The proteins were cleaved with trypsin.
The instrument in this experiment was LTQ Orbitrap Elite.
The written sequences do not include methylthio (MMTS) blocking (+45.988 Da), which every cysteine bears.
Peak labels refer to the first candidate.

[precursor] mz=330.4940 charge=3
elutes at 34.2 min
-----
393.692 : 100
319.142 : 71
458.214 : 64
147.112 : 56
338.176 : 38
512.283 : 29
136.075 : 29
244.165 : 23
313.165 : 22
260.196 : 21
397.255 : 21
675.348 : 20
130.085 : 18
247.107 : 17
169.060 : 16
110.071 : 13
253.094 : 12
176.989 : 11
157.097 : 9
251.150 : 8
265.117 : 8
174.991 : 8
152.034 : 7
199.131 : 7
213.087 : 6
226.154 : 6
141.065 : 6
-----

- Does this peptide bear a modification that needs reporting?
  None to report.

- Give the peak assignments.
  110.071: H immonium, 130.085: y1-17, 136.075: Y immonium, 147.112: y1, 169.060: b2-17, 199.131: y3(2+), 251.150: int(HL), 253.094: int(DH), 260.196: y2, 338.176: y5(2+), 393.692: y6-18(2+), 397.255: y3, 458.214: y7-17(2+), 512.283: y4, 675.348: y5

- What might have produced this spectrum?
  * GQEYDHLK: 99%